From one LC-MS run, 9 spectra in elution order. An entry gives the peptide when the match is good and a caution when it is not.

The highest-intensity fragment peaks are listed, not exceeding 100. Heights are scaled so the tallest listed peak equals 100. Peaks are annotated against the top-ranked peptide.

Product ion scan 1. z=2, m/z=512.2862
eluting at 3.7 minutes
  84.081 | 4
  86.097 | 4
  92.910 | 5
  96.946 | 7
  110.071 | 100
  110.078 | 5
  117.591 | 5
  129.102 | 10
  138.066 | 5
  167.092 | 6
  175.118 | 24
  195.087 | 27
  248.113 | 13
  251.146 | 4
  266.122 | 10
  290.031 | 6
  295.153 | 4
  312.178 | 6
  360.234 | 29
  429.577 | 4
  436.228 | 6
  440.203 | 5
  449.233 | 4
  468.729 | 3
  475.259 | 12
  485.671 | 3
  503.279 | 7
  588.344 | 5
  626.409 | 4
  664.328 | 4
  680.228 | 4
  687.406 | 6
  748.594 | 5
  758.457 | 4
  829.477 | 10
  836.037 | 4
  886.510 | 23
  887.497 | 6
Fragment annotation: y6 (758.457) | y7 (829.477) | b2 (195.087) | b3 (266.122) | y1-H2O (129.102) | y8-NH3++ (475.259) | b3-H2O (248.113) | a2 (167.092) | precursor-H2O++ (503.279) | HALN internal (436.228) | immonium K-NH3 (84.081) | immonium L/I (86.097) | immonium H (110.071)
Best match: GHALNEVRK [55%] or HGALNEVRK [30%]

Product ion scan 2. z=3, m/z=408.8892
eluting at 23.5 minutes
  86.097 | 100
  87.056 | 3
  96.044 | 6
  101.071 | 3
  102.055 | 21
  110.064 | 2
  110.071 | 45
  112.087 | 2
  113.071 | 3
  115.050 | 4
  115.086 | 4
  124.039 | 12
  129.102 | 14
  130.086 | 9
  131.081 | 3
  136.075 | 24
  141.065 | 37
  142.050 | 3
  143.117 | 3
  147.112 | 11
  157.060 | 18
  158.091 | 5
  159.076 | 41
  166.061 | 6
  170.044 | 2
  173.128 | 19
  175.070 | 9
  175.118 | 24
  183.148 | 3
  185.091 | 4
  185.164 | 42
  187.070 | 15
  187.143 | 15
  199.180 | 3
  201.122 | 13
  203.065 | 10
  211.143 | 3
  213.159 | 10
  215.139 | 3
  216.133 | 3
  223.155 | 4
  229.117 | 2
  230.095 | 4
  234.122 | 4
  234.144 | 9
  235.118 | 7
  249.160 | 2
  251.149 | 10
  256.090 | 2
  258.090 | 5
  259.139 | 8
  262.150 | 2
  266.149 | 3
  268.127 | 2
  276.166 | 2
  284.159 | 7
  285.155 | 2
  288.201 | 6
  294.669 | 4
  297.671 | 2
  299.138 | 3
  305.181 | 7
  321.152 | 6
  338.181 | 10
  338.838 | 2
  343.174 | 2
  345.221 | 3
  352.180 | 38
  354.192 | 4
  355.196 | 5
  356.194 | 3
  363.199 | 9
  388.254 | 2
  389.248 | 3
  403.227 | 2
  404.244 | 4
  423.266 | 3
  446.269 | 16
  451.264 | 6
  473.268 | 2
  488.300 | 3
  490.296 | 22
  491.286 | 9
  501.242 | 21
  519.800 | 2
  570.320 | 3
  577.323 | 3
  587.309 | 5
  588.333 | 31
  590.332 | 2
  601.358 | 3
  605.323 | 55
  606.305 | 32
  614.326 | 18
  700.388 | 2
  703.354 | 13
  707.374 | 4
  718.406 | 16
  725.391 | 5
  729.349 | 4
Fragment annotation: y1 (147.112) | y2 (234.144) | y3 (305.181) | y4 (404.244) | y6 (588.333) | y6++ (294.669) | y7 (725.391) | y7++ (363.199) | y10++ (519.800) | b2 (187.070) | y1-H2O (129.102) | y1-NH3 (130.086) | y2-H2O (216.133) | y5-H2O (473.268) | y6-H2O (570.320) | y7-H2O (707.374) | y7-H2O++ (354.192) | b3-H2O (256.090) | a2 (159.076) | PSV-H2O internal (266.149) | PSV internal (284.159) | PSVA internal (355.196) | SLIH internal (451.264) | immonium L/I (86.097) | immonium E (102.055) | immonium H (110.071)
Best match: GESLIHPSVASK [99%]
Formula: C53H89N15O18
Protein's organism: Nitrospira moscoviensis
Order taken from the database: G1-E2, S3-I5, P7-S8
Apparently also in the isolation window: VLDTITR, 2+, precursor 409.24. Ions: y1 (175.118) | b2 (213.159) | y2 (276.166) | y3 (389.248) | y4 (490.296) | y5 (605.323) | y6 (718.406)

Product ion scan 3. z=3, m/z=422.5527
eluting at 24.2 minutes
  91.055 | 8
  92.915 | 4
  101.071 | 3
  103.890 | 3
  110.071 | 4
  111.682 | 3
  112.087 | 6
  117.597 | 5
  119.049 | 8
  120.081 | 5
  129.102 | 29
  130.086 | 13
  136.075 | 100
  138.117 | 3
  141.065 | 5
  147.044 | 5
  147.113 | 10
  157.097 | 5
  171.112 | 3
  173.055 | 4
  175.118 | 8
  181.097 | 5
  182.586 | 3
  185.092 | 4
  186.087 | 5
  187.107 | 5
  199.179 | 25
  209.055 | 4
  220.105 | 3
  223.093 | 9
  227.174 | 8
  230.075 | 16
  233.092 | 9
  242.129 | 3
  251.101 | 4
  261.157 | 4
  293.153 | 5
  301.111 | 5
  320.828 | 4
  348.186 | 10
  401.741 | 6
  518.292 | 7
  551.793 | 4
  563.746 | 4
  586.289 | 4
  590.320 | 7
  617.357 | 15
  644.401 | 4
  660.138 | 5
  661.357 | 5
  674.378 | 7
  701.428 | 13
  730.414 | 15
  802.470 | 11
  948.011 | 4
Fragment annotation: y1 (147.113) | y5 (644.401) | y6 (701.428) | y7 (802.470) | y7++ (401.741) | y11++ (551.793) | y1-H2O (129.102) | y1-NH3 (130.086) | a2 (251.101) | GGA internal (186.087) | DGG internal (230.075) | DGGA internal (301.111) | immonium R-NH3 (112.087) | immonium Y (136.075)
Best match: YDGGATGVRLEK [90%]
Formula: C54H88N16O19
Protein's organism: Nitrospira moscoviensis
Order taken from the database: D2-A5, V8-E11

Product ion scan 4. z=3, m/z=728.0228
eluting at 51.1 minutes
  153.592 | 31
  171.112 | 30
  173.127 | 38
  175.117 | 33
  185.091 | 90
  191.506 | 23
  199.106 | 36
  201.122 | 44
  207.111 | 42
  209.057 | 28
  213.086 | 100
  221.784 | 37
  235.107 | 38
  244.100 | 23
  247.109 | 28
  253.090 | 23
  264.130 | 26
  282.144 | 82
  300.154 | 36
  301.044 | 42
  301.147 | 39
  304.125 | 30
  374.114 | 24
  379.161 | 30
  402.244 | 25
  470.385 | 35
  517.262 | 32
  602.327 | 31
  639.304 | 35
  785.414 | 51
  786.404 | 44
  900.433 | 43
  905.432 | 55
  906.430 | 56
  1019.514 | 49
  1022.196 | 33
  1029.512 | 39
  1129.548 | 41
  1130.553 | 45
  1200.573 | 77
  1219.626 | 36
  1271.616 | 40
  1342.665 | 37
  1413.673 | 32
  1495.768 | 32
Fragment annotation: y7 (785.414) | y8 (900.433) | y10 (1129.548) | y11 (1200.573) | y12 (1271.616) | y13 (1342.665) | y14 (1413.673) | b2 (213.086) | a2 (185.091) | a3 (282.144) | PTT internal (300.154) | ATQ internal (301.147) | y10 iso1 (1130.553)
Best match: PDPTTVSAAAAATQDSHDSVLK [90%]
Formula: C91H148N26O36
Protein's organism: Nitrospira moscoviensis
Order taken from the database: P1-D2, P3-A8, T13-Q14, S16-K22

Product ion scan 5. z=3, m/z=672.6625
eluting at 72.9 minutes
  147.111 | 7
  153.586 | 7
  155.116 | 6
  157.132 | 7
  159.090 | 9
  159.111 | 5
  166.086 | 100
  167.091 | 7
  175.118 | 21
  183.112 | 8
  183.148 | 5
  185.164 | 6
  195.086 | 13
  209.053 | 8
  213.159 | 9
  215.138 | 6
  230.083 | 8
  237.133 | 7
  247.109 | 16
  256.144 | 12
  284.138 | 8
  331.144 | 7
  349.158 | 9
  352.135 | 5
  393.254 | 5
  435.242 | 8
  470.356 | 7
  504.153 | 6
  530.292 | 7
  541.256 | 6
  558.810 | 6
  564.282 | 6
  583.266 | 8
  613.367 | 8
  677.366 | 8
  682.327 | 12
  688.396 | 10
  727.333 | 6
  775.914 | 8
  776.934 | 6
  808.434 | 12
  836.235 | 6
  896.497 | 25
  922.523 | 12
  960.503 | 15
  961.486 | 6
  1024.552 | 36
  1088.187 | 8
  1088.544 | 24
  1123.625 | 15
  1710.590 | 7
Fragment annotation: y1 (175.118) | y3 (435.242) | y4 (564.282) | y5 (677.366) | y7 (960.503) | y9 (1088.544) | b2 (247.109) | y5-CH4SO (613.367) | y7-CH4SO (896.497) | y10-CH4SO (1123.625) | b2-CH4SO (183.112) | immonium W (159.090)
Best match: VM[Oxidation]FSPNHVGAPWLEM[Oxidation]IR [90%]
Formula: C91H138N24O24S2
Protein's organism: Nitrospira moscoviensis
Order taken from the database: V1-M2, F3-V8, G9-A10, P11-W12, M15-I16

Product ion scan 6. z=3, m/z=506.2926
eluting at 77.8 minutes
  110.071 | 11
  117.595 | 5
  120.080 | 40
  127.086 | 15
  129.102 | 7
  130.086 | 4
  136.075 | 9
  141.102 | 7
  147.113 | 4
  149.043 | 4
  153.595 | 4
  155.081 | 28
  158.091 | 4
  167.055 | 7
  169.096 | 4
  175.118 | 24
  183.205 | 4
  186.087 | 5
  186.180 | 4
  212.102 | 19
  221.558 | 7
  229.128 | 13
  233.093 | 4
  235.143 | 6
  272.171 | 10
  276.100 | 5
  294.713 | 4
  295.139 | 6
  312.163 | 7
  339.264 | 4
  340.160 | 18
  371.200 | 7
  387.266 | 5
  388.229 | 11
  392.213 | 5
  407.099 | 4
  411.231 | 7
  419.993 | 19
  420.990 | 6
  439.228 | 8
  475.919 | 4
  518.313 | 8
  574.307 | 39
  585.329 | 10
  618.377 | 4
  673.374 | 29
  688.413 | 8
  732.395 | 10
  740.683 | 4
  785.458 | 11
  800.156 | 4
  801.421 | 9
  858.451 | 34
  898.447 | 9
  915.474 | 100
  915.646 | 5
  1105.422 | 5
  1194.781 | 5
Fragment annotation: y1 (175.118) | y3 (387.266) | y4 (518.313) | y6 (688.413) | y7 (785.458) | b3 (371.200) | b5 (585.329) | b6 (732.395) | y1-NH3 (158.091) | b2-NH3++ (120.080)
Best match: RVDTLFPAVMVLR [99%]
Formula: C69H117N19O17S
Protein's organism: Nitrospira moscoviensis
Order taken from the database: R1-D3, T4-L5, A8-V9, V11-L12

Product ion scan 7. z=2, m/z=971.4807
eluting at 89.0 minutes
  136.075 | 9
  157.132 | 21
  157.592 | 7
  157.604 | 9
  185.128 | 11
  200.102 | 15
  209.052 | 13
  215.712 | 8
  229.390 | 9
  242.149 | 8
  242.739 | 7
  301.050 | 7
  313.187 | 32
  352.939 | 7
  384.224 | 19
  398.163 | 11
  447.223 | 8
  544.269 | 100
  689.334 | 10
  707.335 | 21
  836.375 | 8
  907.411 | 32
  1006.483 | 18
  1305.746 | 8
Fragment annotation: y4 (447.223) | y5 (544.269) | y6 (707.335) | y7 (836.375) | y8 (907.411) | y9 (1006.483) | b2 (185.128) | b3 (313.187) | b4 (384.224) | a2 (157.132) | QA internal (200.102) | IQ internal (242.149) | immonium Y (136.075)
Best match: AIQAFEYLVAEYPGNEK [99%]
Formula: C90H132N20O28
Protein's organism: Nitrospira moscoviensis
Order taken from the database: A1-I2, F5-L8, G14-K17

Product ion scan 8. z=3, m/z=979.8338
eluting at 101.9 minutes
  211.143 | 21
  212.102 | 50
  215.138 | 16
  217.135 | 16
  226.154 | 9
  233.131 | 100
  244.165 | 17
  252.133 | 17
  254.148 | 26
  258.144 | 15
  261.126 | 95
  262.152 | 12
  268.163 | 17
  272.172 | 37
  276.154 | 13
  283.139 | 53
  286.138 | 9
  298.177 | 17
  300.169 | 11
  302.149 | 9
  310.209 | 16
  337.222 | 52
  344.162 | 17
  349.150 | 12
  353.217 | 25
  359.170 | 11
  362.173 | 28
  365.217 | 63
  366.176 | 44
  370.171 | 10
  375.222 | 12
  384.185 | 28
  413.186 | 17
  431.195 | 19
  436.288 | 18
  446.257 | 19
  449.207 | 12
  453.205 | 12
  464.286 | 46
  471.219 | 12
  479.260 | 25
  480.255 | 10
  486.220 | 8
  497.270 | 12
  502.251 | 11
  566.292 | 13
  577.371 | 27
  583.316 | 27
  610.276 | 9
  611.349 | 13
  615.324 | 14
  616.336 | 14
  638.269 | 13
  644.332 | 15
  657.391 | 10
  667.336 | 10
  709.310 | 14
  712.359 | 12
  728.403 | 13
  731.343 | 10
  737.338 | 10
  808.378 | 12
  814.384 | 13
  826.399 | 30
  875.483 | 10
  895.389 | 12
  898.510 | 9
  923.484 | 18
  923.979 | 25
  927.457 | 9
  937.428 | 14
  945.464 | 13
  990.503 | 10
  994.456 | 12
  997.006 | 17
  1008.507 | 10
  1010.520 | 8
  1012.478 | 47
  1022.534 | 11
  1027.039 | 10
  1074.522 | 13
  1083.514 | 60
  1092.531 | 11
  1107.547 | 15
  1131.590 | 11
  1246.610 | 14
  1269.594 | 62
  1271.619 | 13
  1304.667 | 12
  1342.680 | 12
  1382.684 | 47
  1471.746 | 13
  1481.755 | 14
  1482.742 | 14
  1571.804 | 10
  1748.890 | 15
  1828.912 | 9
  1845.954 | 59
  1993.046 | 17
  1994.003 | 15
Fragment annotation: y2 (276.154) | y3 (375.222) | y4 (446.257) | y5 (583.316) | y6 (712.359) | y7 (826.399) | y8 (1012.478) | y9 (1083.514) | y10 (1269.594) | y11 (1382.684) | y12 (1481.755) | y15 (1748.890) | y16 (1845.954) | y16++ (923.484) | y17 (1993.046) | y17++ (997.006) | b2 (261.126) | b3 (362.173) | b4 (449.207) | b7 (731.343) | b9 (945.464) | b10 (1092.531) | b12 (1246.610) | y2-H2O (258.144) | y5-NH3 (566.292) | y7-H2O (808.378) | y8-H2O (994.456) | y16-NH3 (1828.912) | b3-CH4SO (298.177) | b3-H2O (344.162) | b4-H2O (431.195) | b7-CH4SO (667.336) | b8-H2O (814.384) | b9-H2O (927.457) | b10-H2O (1074.522) | a2 (233.131) | PL internal (211.143) | PN internal (212.102) | LT internal (215.138) | PGP internal (252.133) | GPL internal (268.163) | PNA internal (283.139) | TSP internal (286.138) | LW internal (300.169) | FPG internal (302.149) | PLV internal (310.209) | PGPL internal (365.217) | SPNA internal (370.171) | PNAT internal (384.185) | PGPLV internal (464.286) | PNATI internal (497.270) | PGPLVL internal (577.371) | PNATIF internal (644.332) | y16++ iso1 (923.979)
Best match: M[Oxidation]LTSPNATIFPGPLVLWAWNEHAVEK [99%]
Formula: C137H205N33O37S
Protein's organism: Nitrospira moscoviensis
Order taken from the database: M1-L2, P5-A7, T8-I9, P13-L14, E25-K26

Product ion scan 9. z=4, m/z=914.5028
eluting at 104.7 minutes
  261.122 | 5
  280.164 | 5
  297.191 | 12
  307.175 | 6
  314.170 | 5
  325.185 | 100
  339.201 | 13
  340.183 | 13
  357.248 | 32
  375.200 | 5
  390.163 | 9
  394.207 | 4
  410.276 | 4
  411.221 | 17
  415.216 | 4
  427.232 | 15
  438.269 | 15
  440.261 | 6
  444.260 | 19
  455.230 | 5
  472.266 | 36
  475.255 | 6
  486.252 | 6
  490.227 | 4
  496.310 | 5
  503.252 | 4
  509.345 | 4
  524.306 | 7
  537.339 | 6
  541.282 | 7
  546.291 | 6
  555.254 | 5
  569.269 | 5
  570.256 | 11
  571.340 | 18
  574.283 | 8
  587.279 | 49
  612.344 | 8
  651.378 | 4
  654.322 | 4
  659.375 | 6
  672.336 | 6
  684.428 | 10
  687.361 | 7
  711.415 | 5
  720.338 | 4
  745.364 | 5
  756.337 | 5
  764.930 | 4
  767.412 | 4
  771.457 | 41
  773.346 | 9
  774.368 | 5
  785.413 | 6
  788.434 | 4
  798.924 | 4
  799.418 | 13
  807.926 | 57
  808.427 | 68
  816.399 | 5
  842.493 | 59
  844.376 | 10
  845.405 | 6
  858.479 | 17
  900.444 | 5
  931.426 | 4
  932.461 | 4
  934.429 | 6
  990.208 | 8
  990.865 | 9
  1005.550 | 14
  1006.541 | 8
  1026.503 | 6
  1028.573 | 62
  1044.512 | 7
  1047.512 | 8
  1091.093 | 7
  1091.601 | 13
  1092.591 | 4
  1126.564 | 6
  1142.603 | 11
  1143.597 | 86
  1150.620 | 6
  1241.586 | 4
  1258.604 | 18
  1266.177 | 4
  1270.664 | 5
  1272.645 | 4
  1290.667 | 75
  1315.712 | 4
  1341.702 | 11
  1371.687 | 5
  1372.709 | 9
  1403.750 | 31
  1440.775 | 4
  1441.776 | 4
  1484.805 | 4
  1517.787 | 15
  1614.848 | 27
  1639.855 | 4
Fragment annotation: y4 (440.261) | y6 (612.344) | y7 (711.415) | y8 (858.479) | y9 (1005.550) | y10 (1142.603) | y11 (1270.664) | y12 (1341.702) | y13 (1440.775) | y15 (1639.855) | y20++ (1091.093) | y23++ (1266.177) | y24++ (1315.712) | y27++ (1484.805) | y27+++ (990.208) | b2 (261.122) | b3 (390.163) | b4 (503.252) | b5 (574.283) | b6 (687.361) | y21-H2O++ (1150.620) | a4 (475.255) | a5 (546.291) | a6 (659.375) | y20++ iso1 (1091.601) | y13 iso1 (1441.776)
Best match: YPELAIPQIVVNHPLLAFAQVAQHFFVATPAPR [90%]
Formula: C175H264N44O42
Protein's organism: Nitrospira moscoviensis
Order taken from the database: Y1-P2, P7-I9, V11-H13, P14-F18, A19-Q20, A28-T29, P30-R33

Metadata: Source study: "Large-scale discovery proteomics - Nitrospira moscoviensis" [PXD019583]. The sample was prepared from Nitrospira moscoviensis. Sample details: run type: fraction series; strain: M-1; genome: NZ_CP011801.1; material: cells; medium: NOB mineral salts medium with nitrite; setting: membrane bioreactor, steady state; extract: soluble protein fraction, high pH reversed-phase fractionated; fraction: high pH fraction 8. The peptides result from digestion with trypsin. Instrument used: Q Exactive.